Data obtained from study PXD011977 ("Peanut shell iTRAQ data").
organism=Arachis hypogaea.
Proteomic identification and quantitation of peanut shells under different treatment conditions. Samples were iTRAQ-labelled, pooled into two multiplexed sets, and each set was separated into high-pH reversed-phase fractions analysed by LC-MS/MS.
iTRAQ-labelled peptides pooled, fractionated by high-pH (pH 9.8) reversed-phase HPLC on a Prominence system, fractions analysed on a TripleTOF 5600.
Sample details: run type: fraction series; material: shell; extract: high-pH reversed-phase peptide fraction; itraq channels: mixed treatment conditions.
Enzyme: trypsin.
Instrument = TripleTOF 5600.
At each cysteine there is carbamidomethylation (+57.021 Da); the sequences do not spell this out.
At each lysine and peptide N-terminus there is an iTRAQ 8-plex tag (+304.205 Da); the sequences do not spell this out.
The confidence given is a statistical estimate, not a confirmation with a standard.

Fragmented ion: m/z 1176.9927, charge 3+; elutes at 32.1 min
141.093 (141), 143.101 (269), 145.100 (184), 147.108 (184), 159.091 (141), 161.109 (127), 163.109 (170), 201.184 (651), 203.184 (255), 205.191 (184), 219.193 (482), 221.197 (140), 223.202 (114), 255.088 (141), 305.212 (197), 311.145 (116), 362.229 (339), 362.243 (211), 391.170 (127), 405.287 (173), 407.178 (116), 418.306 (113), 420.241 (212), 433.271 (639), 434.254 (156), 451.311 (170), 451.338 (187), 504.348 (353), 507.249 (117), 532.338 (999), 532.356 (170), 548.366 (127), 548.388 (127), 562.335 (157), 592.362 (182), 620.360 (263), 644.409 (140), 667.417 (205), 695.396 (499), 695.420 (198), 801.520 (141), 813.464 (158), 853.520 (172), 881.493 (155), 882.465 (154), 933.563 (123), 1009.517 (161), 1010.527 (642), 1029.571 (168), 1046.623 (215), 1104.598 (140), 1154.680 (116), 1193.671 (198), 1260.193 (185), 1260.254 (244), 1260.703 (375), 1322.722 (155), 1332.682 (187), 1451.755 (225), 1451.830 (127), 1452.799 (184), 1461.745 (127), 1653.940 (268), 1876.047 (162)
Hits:
#1 GAVYWEPNKPLTIEEFNMPRPK: confident
Elemental formula: C142[13C]21H254N39[15N]3O42S; Monoisotopic mass: 3527.9367 Da; Explained intensity: 45%; Bonds covered: 15 of 21; From protein: Enoyl reductase (ER) domain-containing protein (Ahy_A03g012282, A0A445DSZ0); Location: 61-82; Protein's organism: Arachis hypogaea
Marked peaks:
141.093 141 unknown
143.101 269 unknown
145.100 184 unknown
147.108 184 unknown
159.091 141 immonium W
161.109 127 unknown
163.109 170 unknown
201.184 651 unknown
203.184 255 unknown
205.191 184 unknown
219.193 482 unknown
221.197 140 unknown
223.202 114 unknown
255.088 141 unknown
305.212 197 cleaved tag
311.145 116 unknown
362.229 339 b1
362.243 211 unknown
391.170 127 unknown
405.287 173 unknown
407.178 116 unknown
418.306 113 unknown
420.241 212 unknown
433.271 639 b2
434.254 156 unknown
451.311 170 y1
451.338 187 unknown
504.348 353 a3
507.249 117 unknown
532.338 999 b3
532.356 170 unknown
548.366 127 y2
548.388 127 unknown
562.335 157 unknown
592.362 182 unknown
620.360 263 unknown
644.409 140 unknown
667.417 205 unknown
695.396 499 b4
695.420 198 unknown
801.520 141 y4
813.464 158 unknown
853.520 172 unknown
881.493 155 b5
882.465 154 unknown
933.563 123 unknown
1009.517 161 unknown
1010.527 642 b6
1029.571 168 y6-NH3
1046.623 215 y6
1104.598 140 unknown
1154.680 116 y14 2+
1193.671 198 y7
1260.193 185 y16 2+
1260.254 244 unknown
1260.703 375 y16 2+ iso1
1322.722 155 y8
1332.682 187 unknown
1451.755 225 y9
1451.830 127 unknown
1452.799 184 unknown
1461.745 127 unknown
1653.940 268 b9
1876.047 162 y13